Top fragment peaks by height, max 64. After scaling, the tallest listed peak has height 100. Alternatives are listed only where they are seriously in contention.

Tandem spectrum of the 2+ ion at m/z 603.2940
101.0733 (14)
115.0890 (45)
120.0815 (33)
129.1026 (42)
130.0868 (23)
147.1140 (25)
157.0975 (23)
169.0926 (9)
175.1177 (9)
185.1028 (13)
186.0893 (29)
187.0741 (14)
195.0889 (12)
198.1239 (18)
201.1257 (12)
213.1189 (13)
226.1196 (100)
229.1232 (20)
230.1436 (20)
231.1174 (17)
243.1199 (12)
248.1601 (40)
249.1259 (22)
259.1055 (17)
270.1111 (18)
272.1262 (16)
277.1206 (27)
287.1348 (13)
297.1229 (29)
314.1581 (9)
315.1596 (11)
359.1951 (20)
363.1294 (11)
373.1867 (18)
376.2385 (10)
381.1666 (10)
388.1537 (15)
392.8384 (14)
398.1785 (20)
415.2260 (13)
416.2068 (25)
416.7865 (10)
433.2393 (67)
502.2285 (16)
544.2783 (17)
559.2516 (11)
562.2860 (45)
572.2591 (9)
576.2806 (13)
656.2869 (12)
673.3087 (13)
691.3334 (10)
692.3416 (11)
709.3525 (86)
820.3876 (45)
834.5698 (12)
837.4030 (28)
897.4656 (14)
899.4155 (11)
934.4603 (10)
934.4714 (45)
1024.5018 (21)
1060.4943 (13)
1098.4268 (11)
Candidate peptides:
* VGDPQFEGQTK, 0.99
Mods: none
Chemical formula: C52H80N14O19
Calculated mass: 1204.5724 Da
Precursor mass error: +0.9 ppm
Matched peaks:
y1	147.11
y2	248.16
y4	433.24
y5	562.29
y6	709.35
y7	837.40
y8	934.46
b2	157.10
b3	272.13
y1-NH3	130.09
y3-NH3	359.20
y4-H2O	415.23
y4-NH3	416.21
y5-H2O	544.28
y6-H2O	691.33
y7-NH3	820.39
a2	129.10
int(GQ)	186.09
int(PQ-CO)	198.12
int(PQ)	226.12
int(FE-CO)	249.13
int(GDP)	270.11
int(FE)	277.12
int(GQT)	287.13
int(PQF)	373.19
int(PQFE)	502.23
int(PQFEG)	559.25
imm(F)	120.08

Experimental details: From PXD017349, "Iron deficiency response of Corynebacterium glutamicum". The sample analysed here came from Corynebacterium glutamicum ATCC 13032. The sample: strain: ATCC 13032; genotype: wild type; material: cells; medium: glucose minimal medium; time: late exponential phase; treatment: regular iron; dose: 36 µM iron. Proteolysis: trypsin. These spectra were measured on TripleTOF 6600.